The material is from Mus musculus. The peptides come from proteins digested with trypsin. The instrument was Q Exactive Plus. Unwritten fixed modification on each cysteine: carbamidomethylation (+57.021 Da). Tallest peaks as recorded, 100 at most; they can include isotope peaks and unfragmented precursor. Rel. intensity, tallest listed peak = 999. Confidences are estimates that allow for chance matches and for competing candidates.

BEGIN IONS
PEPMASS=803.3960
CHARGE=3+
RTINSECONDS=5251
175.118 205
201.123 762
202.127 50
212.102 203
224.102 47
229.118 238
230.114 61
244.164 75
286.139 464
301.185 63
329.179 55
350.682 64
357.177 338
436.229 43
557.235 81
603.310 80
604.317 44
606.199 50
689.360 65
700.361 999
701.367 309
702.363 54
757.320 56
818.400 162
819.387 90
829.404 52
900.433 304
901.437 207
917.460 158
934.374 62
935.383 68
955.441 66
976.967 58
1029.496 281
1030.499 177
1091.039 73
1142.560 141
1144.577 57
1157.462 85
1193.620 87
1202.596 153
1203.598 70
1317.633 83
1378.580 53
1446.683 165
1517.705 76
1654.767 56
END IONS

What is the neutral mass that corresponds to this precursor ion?
By the relation M = (m/z − 1.00728) × 3, M is 2407.166 Da.

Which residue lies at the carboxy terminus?
R = arginine.

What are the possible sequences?
DLGAVAQVHAEN[Deamidated]GDIVEEEQKR (98%)

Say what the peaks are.
a2 201.123, b3 286.139, b4 357.177, y7-NH3 900.433, b2 229.118, y7-NH3 isotope 901.437, y1 175.118, y12 1446.683, y6 818.400, y7 917.460, y10 1202.596, y11 1317.633, y13 1517.705, y10 isotope 1203.598, y5 689.360, y17 2+ 976.967, y14 1654.767, a4 329.179, a2 isotope 202.127, internal-AQVH 436.229

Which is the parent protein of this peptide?
Dihydropyrimidinase-related protein 4 (Dpysl4, O35098), residues 190 to 211.

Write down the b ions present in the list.
b2, b3 and b4.